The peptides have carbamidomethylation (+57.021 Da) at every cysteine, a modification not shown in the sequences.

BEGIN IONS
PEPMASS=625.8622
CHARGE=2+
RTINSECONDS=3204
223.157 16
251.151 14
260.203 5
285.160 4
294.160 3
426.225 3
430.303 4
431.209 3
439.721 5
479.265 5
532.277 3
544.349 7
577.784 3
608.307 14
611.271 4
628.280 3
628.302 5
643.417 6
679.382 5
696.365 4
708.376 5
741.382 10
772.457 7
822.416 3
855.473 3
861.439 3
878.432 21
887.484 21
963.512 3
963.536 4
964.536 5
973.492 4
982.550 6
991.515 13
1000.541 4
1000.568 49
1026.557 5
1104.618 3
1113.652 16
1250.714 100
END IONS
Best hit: HIIDEVNGLIK
Probability: 0.99
Chemical formula: C56H95N15O17
Monoisotopic mass: 1249.7030 Da
Precursor error: +5.4 ppm
Order not fixed by the main ion series: none
Matched peaks:
mz,ion
223.157,a2
251.151,b2
430.303,y4
431.209,b8-NH3^2+
439.721,b8^2+
479.265,b4
544.349,y5
608.307,b5
643.417,y6
772.457,y7
878.432,b8
887.484,y8
973.492,b9-H2O
982.550,y9-H2O
991.515,b9
1000.568,y9
1104.618,b10
1113.652,y10
1250.714,p

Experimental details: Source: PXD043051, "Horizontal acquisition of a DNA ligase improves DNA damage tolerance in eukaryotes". Source organism: Adineta vaga. The sample: material: whole animal soluble protein extract. For digestion, trypsin was used. Spectra were acquired on timsTOF Pro.